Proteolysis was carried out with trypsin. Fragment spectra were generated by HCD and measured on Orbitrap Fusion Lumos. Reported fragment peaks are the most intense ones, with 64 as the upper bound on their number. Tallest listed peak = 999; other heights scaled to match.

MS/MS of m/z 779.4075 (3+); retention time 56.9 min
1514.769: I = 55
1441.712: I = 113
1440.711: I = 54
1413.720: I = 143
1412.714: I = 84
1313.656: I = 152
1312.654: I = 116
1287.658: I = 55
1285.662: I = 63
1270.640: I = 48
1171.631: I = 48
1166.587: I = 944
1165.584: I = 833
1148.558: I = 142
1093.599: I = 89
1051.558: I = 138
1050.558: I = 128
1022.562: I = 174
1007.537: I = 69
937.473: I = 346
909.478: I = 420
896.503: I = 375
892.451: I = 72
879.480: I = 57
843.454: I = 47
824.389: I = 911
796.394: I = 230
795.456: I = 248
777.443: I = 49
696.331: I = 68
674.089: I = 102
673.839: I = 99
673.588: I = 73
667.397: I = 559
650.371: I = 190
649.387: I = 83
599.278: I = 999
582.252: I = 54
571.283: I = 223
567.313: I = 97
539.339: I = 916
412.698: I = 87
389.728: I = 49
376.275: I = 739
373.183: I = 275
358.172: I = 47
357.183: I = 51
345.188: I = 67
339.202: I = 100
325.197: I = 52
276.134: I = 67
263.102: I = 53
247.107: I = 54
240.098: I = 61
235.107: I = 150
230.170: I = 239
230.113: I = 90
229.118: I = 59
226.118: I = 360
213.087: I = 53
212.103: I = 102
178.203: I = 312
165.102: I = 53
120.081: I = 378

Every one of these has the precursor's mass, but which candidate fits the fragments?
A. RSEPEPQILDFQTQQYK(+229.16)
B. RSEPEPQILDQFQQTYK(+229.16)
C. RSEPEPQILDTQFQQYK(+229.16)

Answer: A, RSEPEPQILDFQTQQYK(+229.16).

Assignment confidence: high, 99%
Assigned peaks:
m/z 120.081: imm. F
m/z 212.103: int QT-18
m/z 226.118: int PQ
m/z 229.118: int LD
m/z 230.113: int QT
m/z 230.170: tag ion
m/z 235.107: int DF-28
m/z 263.102: int DF
m/z 276.134: int FQ
m/z 339.202: int PQI
m/z 345.188: a_3
m/z 358.172: int QTQ
m/z 373.183: b_3
m/z 376.275: y_1
m/z 412.698: b_7^2
m/z 539.339: y_2
m/z 567.313: int PQILD
m/z 571.283: a_5
m/z 582.252: b_5-17
m/z 599.278: b_5
m/z 649.387: y_3-18
m/z 650.371: y_3-17
m/z 667.397: y_3
m/z 696.331: b_6
m/z 777.443: y_4-18
m/z 795.456: y_4
m/z 796.394: a_7
m/z 824.389: b_7
m/z 879.480: y_5-17
m/z 896.503: y_5
m/z 909.478: a_8
m/z 937.473: b_8
m/z 1007.537: y_6-17
m/z 1022.562: a_9
m/z 1050.558: b_9
m/z 1051.558: b_9 M+1
m/z 1148.558: b_10-17
m/z 1165.584: b_10
m/z 1166.587: b_10 M+1
m/z 1171.631: y_7
m/z 1312.654: b_11
m/z 1313.656: b_11 M+1
m/z 1412.714: a_12
m/z 1413.720: a_12 M+1
m/z 1440.711: b_12